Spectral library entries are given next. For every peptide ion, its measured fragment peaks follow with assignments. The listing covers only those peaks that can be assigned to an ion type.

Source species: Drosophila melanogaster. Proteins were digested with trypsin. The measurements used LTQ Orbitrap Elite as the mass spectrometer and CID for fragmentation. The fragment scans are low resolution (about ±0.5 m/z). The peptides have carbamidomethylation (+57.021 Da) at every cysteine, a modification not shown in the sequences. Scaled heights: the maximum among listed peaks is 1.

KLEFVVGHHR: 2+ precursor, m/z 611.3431
1094.74, 0.116 y9 M+1
1093.76, 0.204 y9
1048.77, 0.060 b9 M+1
1047.81, 0.114 b9
981.68, 0.245 y8 M+1
980.67, 0.413 y8
963.66, 0.093 y8-NH3
852.71, 0.229 y7 M+1
851.69, 0.608 y7
716.61, 0.098 b6
705.60, 0.194 y6 M+1
704.54, 0.527 y6
547.61, 0.459 y9^2
518.38, 0.122 b4
507.39, 0.151 y4 M+1
506.40, 1.000 y4
500.47, 0.059 b4-H2O
489.42, 0.072 y4-NH3
449.47, 0.188 y3
372.41, 0.066 b3 M+1
371.41, 0.247 b3
354.40, 0.085 b3-NH3
353.34, 0.083 b3-H2O
312.37, 0.158 y2
303.32, 0.108 y5^2
294.29, 0.067 y2-H2O
242.30, 0.091 b2
Assignment confidence: very strong

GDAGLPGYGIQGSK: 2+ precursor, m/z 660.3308
907.61, 0.192 y9 M+1
906.60, 1.000 y9
888.74, 0.021 y9-H2O
809.59, 0.043 y8
731.48, 0.021 b8
589.41, 0.058 y6
510.35, 0.051 y10^2
453.98, 0.148 y9^2
414.33, 0.201 b5
397.26, 0.016 b5-H2O M+1
396.34, 0.058 b5-H2O
386.32, 0.083 a5
301.33, 0.037 b4
283.31, 0.048 b4-H2O
Assignment confidence: very strong

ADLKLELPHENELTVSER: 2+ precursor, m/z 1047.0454
1686.05, 0.037 b15-NH3
1586.07, 0.037 b14-H2O
1535.89, 0.042 y13-NH3
1423.84, 0.145 y12
1310.68, 1.000 y11
1214.72, 0.060 y10 M+1
1213.63, 0.071 y10
1146.80, 0.050 b10
1128.81, 0.052 b10-H2O
1017.77, 0.044 b9
954.40, 0.586 y16^2
833.70, 0.115 y7 or y14^2
784.60, 0.135 b7 M+1
783.59, 0.274 b7
766.66, 0.043 b7-NH3
755.57, 0.054 a7
704.63, 0.065 y6
670.57, 0.094 b6
591.29, 0.045 y5
541.34, 0.066 b5
523.44, 0.115 b5-H2O
Assignment confidence: very strong